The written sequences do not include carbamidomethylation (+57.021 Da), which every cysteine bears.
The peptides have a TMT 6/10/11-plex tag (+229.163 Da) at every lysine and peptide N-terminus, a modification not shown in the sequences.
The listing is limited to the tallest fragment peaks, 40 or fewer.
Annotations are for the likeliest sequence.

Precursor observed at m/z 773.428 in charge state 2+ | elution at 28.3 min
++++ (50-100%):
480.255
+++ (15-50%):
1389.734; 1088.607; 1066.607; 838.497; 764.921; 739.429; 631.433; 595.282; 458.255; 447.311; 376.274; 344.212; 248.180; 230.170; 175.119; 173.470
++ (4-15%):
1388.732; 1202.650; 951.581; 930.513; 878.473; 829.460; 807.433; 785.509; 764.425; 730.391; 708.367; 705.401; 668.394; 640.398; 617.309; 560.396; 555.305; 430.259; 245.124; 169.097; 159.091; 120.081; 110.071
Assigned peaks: 175.119 y(1) | 480.255 y(4) | 595.282 y(5) | 708.367 y(6) | 807.433 y(7) | 878.473 y(8) | 1088.607 y(10) | 1202.650 y(11) | 344.212 b(1) | 458.255 b(2) | 555.305 b(3) | 668.394 b(4) | 739.429 b(5) | 838.497 b(6) | 951.581 b(7) | 1066.607 b(8) | 245.124 y(2)-NH3 | 430.259 a(2) | 640.398 a(4) | 764.425 prec-H2O++ | 764.921 prec-NH3++ | 120.081 Imm-F | 230.170 intact tag
ID: NNPLAVLN[+0.9840]AFSR
Confidence: 0.99
Modifications: deamidation on N8
Share of listed intensity explained: 67%
Cleavages seen: 9 of 11
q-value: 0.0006
Protein match: Trehalase (CTHT_0056580, G0SCB0)
Residues: 483-494
Protein's organism: Chaetomium thermophilum

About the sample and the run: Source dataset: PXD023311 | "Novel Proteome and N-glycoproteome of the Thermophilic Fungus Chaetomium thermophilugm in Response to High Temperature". The sample is from Thermochaetoides thermophila. Digestion: trypsin. Recorded with HCD fragmentation (instrument: Q Exactive Plus).